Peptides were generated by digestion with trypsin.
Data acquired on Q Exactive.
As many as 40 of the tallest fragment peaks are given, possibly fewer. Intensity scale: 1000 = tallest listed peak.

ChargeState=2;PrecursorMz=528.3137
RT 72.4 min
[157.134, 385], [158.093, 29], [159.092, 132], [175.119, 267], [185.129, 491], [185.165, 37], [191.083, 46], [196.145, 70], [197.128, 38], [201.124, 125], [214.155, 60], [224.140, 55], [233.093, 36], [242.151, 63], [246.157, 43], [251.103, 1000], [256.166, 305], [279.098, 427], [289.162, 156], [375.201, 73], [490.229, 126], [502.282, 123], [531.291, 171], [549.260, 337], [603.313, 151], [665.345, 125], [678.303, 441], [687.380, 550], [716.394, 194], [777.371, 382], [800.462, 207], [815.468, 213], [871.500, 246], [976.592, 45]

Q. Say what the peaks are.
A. {"y1": 175.119, "y2": 289.162, "y4": 531.291, "y6": 687.380, "y7": 800.462, "y8": 871.500, "b2": 185.129, "b3": 256.166, "y1-NH3": 158.093, "a2": 157.134, "internal ALG": 242.151}

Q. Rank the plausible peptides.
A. ALALGVIENR (99%)

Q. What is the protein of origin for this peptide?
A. Dihydrolipoamide acetyltransferase component of pyruvate dehydrogenase complex (LAT2, B8BUM6, Thalassiosira pseudonana), residues 445 to 454.